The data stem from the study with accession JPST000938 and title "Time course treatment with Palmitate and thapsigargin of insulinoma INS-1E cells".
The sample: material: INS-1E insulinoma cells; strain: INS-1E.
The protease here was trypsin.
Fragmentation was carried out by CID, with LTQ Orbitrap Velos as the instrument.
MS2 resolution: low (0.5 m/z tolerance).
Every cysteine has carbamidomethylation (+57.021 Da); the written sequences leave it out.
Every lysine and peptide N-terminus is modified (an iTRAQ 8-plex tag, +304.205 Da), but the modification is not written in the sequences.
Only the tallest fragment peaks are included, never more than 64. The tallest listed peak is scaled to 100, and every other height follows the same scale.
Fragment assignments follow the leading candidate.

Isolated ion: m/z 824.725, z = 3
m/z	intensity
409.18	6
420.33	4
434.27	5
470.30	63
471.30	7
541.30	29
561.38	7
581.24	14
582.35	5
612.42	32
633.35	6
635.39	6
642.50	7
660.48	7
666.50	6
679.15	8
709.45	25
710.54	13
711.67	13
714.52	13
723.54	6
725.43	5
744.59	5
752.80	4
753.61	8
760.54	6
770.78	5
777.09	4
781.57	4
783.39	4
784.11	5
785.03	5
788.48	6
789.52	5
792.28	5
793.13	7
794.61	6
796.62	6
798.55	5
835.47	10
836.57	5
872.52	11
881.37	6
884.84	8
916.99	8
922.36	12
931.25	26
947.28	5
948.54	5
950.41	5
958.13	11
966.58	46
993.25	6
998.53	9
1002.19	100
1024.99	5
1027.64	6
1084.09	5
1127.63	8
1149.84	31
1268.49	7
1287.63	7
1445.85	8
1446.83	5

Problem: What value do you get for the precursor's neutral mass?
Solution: 2471.153 Da, obtained as 3 × (m/z − 1.00728).

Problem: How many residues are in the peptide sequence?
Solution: The peptide has 20 residues.

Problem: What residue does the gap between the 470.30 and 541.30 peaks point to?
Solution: gap=71.00; residue=alanine (A); residue mass=71.04

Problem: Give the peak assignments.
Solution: {"434.27": "b1", "470.30": "y4", "471.30": "y4 13C", "541.30": "y5", "612.42": "y6", "711.67": "y7", "714.52": "b10-H2O²⁺", "723.54": "b10²⁺", "835.47": "b5", "836.57": "b5 13C", "872.52": "b13-H2O²⁺", "881.37": "b13²⁺", "931.25": "b14²⁺", "966.58": "b15²⁺", "998.53": "b6", "1002.19": "b16²⁺", "1027.64": "y10", "1127.63": "b7", "1149.84": "b19²⁺", "1287.63": "b8", "1445.85": "b10", "1446.83": "b10 13C"}

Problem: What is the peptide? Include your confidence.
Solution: EQSGEYECSASNDVAAPVVR (confidence 0.99)

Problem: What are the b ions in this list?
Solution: b1, b5, b6, b7, b8, b10, b13, b14, b15, b16 and b19.

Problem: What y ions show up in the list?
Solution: y4, y5, y6, y7 and y10.

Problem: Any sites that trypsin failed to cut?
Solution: None present.